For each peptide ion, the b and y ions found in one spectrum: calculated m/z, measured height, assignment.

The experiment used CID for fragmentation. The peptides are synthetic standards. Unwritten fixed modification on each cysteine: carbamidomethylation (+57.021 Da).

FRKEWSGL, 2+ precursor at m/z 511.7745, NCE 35
#1 productMz 189.123 i 181 id y2
#2 productMz 276.155 i 223 id y3
#3 productMz 281.161 i 11 id b4++
#4 productMz 304.177 i 266 id b2
#5 productMz 360.190 i 191 id y6++
#6 productMz 374.200 i 330 id b5++
#7 productMz 417.716 i 680 id b6++
#8 productMz 432.272 i 893 id b3
#9 productMz 438.240 i 223 id y7++
#10 productMz 446.227 i 861 id b7++
#11 productMz 462.235 i 223 id y4
#12 productMz 561.314 i 638 id b4
#13 productMz 591.277 i 21 id y5
#14 productMz 719.372 i 425 id y6
#15 productMz 747.394 i 999 id b5
#16 productMz 834.426 i 266 id b6
#17 productMz 875.473 i 85 id y7
#18 productMz 891.447 i 149 id b7

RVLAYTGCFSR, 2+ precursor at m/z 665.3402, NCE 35
#1 productMz 256.177 i 48 id b2
#2 productMz 262.151 i 48 id y2
#3 productMz 352.708 i 95 id b6++
#4 productMz 369.261 i 95 id b3
#5 productMz 409.219 i 95 id y3
#6 productMz 440.298 i 238 id b4
#7 productMz 534.768 i 95 id b9++
#8 productMz 569.250 i 48 id y4
#9 productMz 603.361 i 428 id b5
#10 productMz 626.271 i 238 id y5
#11 productMz 704.409 i 238 id b6
#12 productMz 727.319 i 238 id y6
#13 productMz 761.430 i 190 id b7
#14 productMz 890.383 i 380 id y7
#15 productMz 921.461 i 571 id b8
#16 productMz 961.420 i 428 id y8
#17 productMz 1068.530 i 333 id b9
#18 productMz 1074.504 i 714 id y9
#19 productMz 1155.562 i 428 id b10
#20 productMz 1173.572 i 999 id y10

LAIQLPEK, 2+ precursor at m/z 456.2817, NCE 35
#1 productMz 147.113 i 20 id y1
#2 productMz 185.128 i 320 id b2
#3 productMz 276.155 i 20 id y2
#4 productMz 298.213 i 100 id b3
#5 productMz 364.221 i 569 id y6++
#6 productMz 373.208 i 220 id y3
#7 productMz 399.740 i 20 id y7++
#8 productMz 426.271 i 100 id b4
#9 productMz 486.292 i 240 id y4
#10 productMz 539.355 i 110 id b5
#11 productMz 614.351 i 470 id y5
#12 productMz 636.408 i 20 id b6
#13 productMz 727.435 i 999 id y6
#14 productMz 765.451 i 40 id b7
#15 productMz 798.472 i 170 id y7

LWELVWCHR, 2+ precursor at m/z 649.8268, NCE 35
#1 productMz 300.171 i 320 id b2
#2 productMz 312.178 i 100 id y2
#3 productMz 329.648 i 20 id y4++
#4 productMz 379.182 i 20 id y5++
#5 productMz 429.213 i 300 id b3
#6 productMz 435.724 i 20 id y6++
#7 productMz 472.209 i 350 id y3
#8 productMz 500.245 i 200 id y7++
#9 productMz 542.297 i 210 id b4
#10 productMz 593.285 i 280 id y8++
#11 productMz 641.366 i 300 id b5
#12 productMz 658.288 i 999 id y4
#13 productMz 757.356 i 569 id y5
#14 productMz 827.445 i 80 id b6
#15 productMz 870.440 i 420 id y6
#16 productMz 987.476 i 30 id b7
#17 productMz 999.483 i 529 id y7
#18 productMz 1124.535 i 90 id b8

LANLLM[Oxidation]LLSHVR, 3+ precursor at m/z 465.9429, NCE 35
#1 productMz 185.128 i 90 id b2
#2 productMz 249.643 i 10 id y4++
#3 productMz 299.171 i 40 id b3
#4 productMz 411.246 i 20 id y3
#5 productMz 412.255 i 40 id b4
#6 productMz 436.245 i 70 id y7++
#7 productMz 498.278 i 40 id y4
#8 productMz 525.340 i 10 id b5
#9 productMz 549.329 i 130 id y9++
#10 productMz 606.350 i 999 id y10++
#11 productMz 611.362 i 20 id y5
#12 productMz 641.869 i 270 id y11++
#13 productMz 672.375 i 10 id b6
#14 productMz 724.446 i 10 id y6

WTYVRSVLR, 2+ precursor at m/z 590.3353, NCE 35
#1 productMz 175.119 i 250 id y1
#2 productMz 288.203 i 166 id y2
#3 productMz 365.240 i 55 id y6++
#4 productMz 387.271 i 83 id y3
#5 productMz 446.772 i 194 id y7++
#6 productMz 451.198 i 55 id b3
#7 productMz 474.303 i 361 id y4
#8 productMz 497.296 i 194 id y8++
#9 productMz 503.279 i 55 id b8++
#10 productMz 630.405 i 55 id y5
#11 productMz 706.367 i 194 id b5
#12 productMz 793.399 i 83 id b6
#13 productMz 892.536 i 222 id y7
#14 productMz 1005.552 i 999 id b8

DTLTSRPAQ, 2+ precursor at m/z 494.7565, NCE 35
#1 productMz 147.076 i 39 id y1
#2 productMz 217.082 i 158 id b2
#3 productMz 218.114 i 26 id y2
#4 productMz 315.166 i 513 id y3
#5 productMz 330.166 i 145 id b3
#6 productMz 337.677 i 13 id b6++
#7 productMz 386.719 i 565 id y7++
#8 productMz 421.722 i 118 id b8++
#9 productMz 431.214 i 447 id b4
#10 productMz 437.243 i 92 id y8++
#11 productMz 471.267 i 434 id y4
#12 productMz 518.246 i 39 id b5
#13 productMz 558.299 i 670 id y5
#14 productMz 659.347 i 999 id y6
#15 productMz 674.347 i 710 id b6
#16 productMz 771.400 i 39 id b7
#17 productMz 772.431 i 302 id y7
#18 productMz 842.437 i 118 id b8

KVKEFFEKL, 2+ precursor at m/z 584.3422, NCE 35
#1 productMz 228.171 i 41 id b2
#2 productMz 243.158 i 27 id b4++
#3 productMz 260.197 i 96 id y2
#4 productMz 356.266 i 41 id b3
#5 productMz 389.239 i 27 id y3
#6 productMz 454.747 i 27 id b7++
#7 productMz 470.761 i 27 id y7++
#8 productMz 485.308 i 41 id b4
#9 productMz 518.795 i 999 id b8++
#10 productMz 520.295 i 68 id y8++
#11 productMz 536.308 i 68 id y4
#12 productMz 632.377 i 55 id b5
#13 productMz 683.376 i 82 id y5
#14 productMz 779.445 i 82 id b6
#15 productMz 812.419 i 96 id y6
#16 productMz 908.488 i 438 id b7
#17 productMz 940.514 i 192 id y7
#18 productMz 1039.582 i 150 id y8

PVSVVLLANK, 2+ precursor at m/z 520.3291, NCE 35
#1 productMz 197.128 i 170 id b2
#2 productMz 261.156 i 40 id y2
#3 productMz 284.160 i 70 id b3
#4 productMz 332.193 i 90 id y3
#5 productMz 383.229 i 70 id b4
#6 productMz 445.277 i 140 id y4
#7 productMz 482.297 i 90 id b5
#8 productMz 558.361 i 180 id y5
#9 productMz 595.381 i 100 id b6
#10 productMz 657.429 i 270 id y6
#11 productMz 708.465 i 70 id b7
#12 productMz 756.498 i 100 id y7
#13 productMz 779.503 i 30 id b8
#14 productMz 843.530 i 999 id y8
#15 productMz 893.545 i 10 id b9
#16 productMz 942.598 i 60 id y9

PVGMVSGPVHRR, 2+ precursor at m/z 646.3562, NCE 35
#1 productMz 197.128 i 61 id b2
#2 productMz 254.150 i 333 id b3
#3 productMz 361.214 i 30 id y6++
#4 productMz 385.190 i 303 id b4
#5 productMz 404.730 i 61 id y7++
#6 productMz 454.265 i 91 id y8++
#7 productMz 468.279 i 61 id y3
#8 productMz 484.259 i 151 id b5
#9 productMz 519.785 i 151 id y9++
#10 productMz 548.296 i 424 id y10++
#11 productMz 559.300 i 242 id b11++
#12 productMz 571.291 i 151 id b6
#13 productMz 597.830 i 182 id y11++
#14 productMz 628.312 i 999 id b7
#15 productMz 664.400 i 91 id y5
#16 productMz 721.422 i 151 id y6
#17 productMz 808.454 i 242 id y7
#18 productMz 824.433 i 91 id b9
#19 productMz 907.522 i 91 id y8
#20 productMz 961.492 i 151 id b10
#21 productMz 1095.584 i 61 id y10
#22 productMz 1117.594 i 605 id b11

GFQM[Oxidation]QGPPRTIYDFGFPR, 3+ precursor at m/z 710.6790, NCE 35
#1 productMz 333.156 i 30 id b3
#2 productMz 419.240 i 20 id y3
#3 productMz 451.214 i 30 id y7++
#4 productMz 476.262 i 80 id y4
#5 productMz 480.191 i 50 id b4
#6 productMz 508.243 i 40 id b9++
#7 productMz 558.766 i 80 id b10++
#8 productMz 608.250 i 90 id b5
#9 productMz 615.308 i 410 id b11++
#10 productMz 623.330 i 140 id y5
#11 productMz 665.271 i 210 id b6
#12 productMz 684.857 i 90 id y11++
#13 productMz 696.840 i 150 id b12++
#14 productMz 733.383 i 999 id y12++
#15 productMz 738.357 i 110 id y6
#16 productMz 754.354 i 130 id b13++
#17 productMz 762.324 i 549 id b7
#18 productMz 825.923 i 250 id y14++
#19 productMz 827.888 i 80 id b14++
#20 productMz 856.398 i 20 id b15++
#21 productMz 899.441 i 390 id y15++
#22 productMz 901.420 i 440 id y7
#23 productMz 929.933 i 50 id b16++
#24 productMz 963.470 i 240 id y16++
#25 productMz 1014.504 i 40 id y8
#26 productMz 1015.478 i 30 id b9
#27 productMz 1115.552 i 30 id y9
#28 productMz 1116.526 i 20 id b10